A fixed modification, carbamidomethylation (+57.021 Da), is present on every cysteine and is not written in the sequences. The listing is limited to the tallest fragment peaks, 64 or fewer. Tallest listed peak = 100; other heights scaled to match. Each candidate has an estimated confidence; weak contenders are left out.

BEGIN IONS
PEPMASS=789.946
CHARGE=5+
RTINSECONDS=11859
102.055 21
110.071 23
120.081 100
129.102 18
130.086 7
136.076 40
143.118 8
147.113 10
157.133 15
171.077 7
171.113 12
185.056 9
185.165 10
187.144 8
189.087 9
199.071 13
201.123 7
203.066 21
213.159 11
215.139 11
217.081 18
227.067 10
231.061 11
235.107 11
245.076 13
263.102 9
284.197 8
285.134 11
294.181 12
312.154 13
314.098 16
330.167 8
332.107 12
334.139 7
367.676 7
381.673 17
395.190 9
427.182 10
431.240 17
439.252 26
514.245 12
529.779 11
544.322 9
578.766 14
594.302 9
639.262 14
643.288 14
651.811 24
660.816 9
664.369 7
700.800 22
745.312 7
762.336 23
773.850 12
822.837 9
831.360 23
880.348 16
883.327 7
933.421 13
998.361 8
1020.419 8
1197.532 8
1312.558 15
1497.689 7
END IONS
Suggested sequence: RGRS(ph)PQPPAEEDEDDFDDTLVAIDTYNCDLHFK 0.90
PTMs: phosphorylation on S4
Calculated monoisotopic mass: 3944.6837 Da
Intensity explained: 90%
Cleavages seen: 14 of 32
Source protein: Heterogeneous nuclear ribonucleoprotein U-like protein 1 (HNRNPUL1, Q9BUJ2)
Protein's organism: Homo sapiens
Measured neutral mass: 3944.694 Da
Stretches of unproven order: R1-Q6, P7-A9, E13-D14, F16-I23, T25-Y26, N27-D29
Peak labels:
E immonium: 102.055
H immonium: 110.071
F immonium: 120.081
y(1)-18: 129.102
y(1)-17: 130.086
Y immonium: 136.076
VA-28 internal: 143.118
y(1): 147.113
VA internal: 171.113
LV-28 internal: 185.165
TL-28 internal: 187.144
DT-28 internal: 189.087
DT-18 internal: 199.071
DD-28 internal: 203.066
LV internal: 213.159
TL internal: 215.139
DT internal: 217.081
ED-18 internal: 227.067
DD internal: 231.061
DF-28 internal: 235.107
ED internal: 245.076
DF internal: 263.102
LVA internal: 284.197
HF internal: 285.134
y(2): 294.181
DTL-18 internal: 312.154
DDT-18 internal: 314.098
DTL internal: 330.167
DDT internal: 332.107
b(6)^2: 381.673
PPAE internal: 395.190
PAEE internal: 427.182
y(3): 431.240
b(4)-98: 439.252
b(9)^2: 514.245
b(10)-98^2: 529.779
y(4): 544.322
b(10)^2: 578.766
b(11)-98^2: 594.302
PPAEED internal: 639.262
b(11)^2: 643.288
b(12)-98^2: 651.811
b(6)-98: 664.369
b(12)^2: 700.800
b(6)-17: 745.312
b(6): 762.336
b(14)-98^2: 773.850
b(14)^2: 822.837
b(15)-98^2: 831.360
b(15)^2: 880.348
y(7): 933.421
y(9): 1197.532
y(10): 1312.558

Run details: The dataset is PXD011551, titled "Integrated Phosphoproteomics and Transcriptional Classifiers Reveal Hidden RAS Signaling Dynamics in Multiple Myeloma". The material is from Homo sapiens. Experimental condition: health: multiple myeloma; strain: MM.1S; extract: phosphopeptide enrichment (Fe3+-IMAC). Proteolysis: trypsin. The peptide ions were fragmented by HCD; the mass spectrometer was Q Exactive Plus.